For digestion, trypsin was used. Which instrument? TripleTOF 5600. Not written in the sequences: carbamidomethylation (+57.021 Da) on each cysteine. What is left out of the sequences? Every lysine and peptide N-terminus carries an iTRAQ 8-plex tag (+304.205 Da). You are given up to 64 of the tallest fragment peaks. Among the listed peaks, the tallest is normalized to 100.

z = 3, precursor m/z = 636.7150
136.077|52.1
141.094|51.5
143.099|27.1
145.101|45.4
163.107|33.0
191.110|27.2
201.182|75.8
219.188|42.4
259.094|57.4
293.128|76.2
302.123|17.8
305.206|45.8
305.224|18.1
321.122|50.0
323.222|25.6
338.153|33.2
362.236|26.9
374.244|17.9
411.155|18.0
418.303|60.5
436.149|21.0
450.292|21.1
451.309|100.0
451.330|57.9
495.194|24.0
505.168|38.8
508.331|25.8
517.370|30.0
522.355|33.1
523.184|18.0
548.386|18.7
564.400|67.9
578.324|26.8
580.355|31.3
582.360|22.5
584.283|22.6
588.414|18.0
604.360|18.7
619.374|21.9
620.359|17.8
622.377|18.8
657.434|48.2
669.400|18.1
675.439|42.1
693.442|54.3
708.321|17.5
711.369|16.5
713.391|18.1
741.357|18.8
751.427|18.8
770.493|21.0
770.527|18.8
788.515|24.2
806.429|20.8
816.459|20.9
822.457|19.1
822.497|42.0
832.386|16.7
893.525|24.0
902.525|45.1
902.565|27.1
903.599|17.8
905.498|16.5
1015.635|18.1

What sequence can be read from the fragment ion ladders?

With m/z 636.7150 and charge 3+, the precursor has a neutral mass of 1907.123 Da.

From a start of water plus a proton (19.018), the y ions read from the C-terminal end:
y2 564.400: +545.382 = a gap that fits K(+304.21) + L/I (order open)
y3 693.442: +129.042 = E
y4 822.497: +129.055 = E
y5 893.525: +71.028 = A
From the final y ion to the whole peptide (MH+): 1014.61 = a stretch that the mass alone does not identify

b ladder (N-terminus first), start = proton (1.007):
b1 418.303: +417.296 = L/I with the terminal +304.21
b2 517.370: +99.067 = V
b3 588.414: +71.044 = A
b4 675.439: +87.025 = S
b5 788.515: +113.076 = L/I
b6 902.565: +114.050 = N
b7 1015.635: +113.070 = L/I

Combined: LVASLNLAEE[gap 545.382]. These steps give only the mass of each gap. I and L are not distinguished.

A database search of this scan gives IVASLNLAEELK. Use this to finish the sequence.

The gap of 545.382 is LK[iTRAQ8plex], calculated 545.384.
Its calculated mass is 1907.155 Da, and the precursor gives 1907.123.

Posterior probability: 0.99
What each peak is:
418.303 → b1
517.370 → b2
564.400 → y2
588.414 → b3
657.434 → b4-H2O
675.439 → b4
693.442 → y3
770.493 → b5-H2O
788.515 → b5
822.497 → y4
893.525 → y5
902.565 → b6
1015.635 → b7